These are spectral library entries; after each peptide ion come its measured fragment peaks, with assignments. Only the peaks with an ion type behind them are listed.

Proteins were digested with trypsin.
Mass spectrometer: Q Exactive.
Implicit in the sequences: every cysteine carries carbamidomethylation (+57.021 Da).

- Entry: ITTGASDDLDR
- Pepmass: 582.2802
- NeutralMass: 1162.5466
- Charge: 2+
m/z | INTENSITY | Annotation
159.077 | 221 | int TG
175.107 | 47 | int TT-CO
175.120 | 427 | y1
185.093 | 128 | int TT-H2O
187.144 | 540 | a2
197.129 | 280 | b2-H2O
203.103 | 79 | int TT
212.104 | 34 | int TGA-H2O
215.139 | 329 | b2
230.114 | 68 | int TGA
273.119 | 55 | y2-NH3
290.146 | 52 | y2
298.176 | 90 | b3-H2O
318.094 | 53 | int SDD
403.231 | 319 | y3
466.209 | 55 | y9-H2O²⁺
518.257 | 223 | y4
633.284 | 166 | y5
720.316 | 566 | y6
791.351 | 288 | y7
848.376 | 750 | y8
931.417 | 82 | y9-H2O
949.423 | 999 | y9
1050.473 | 348 | y10
Probability: 99%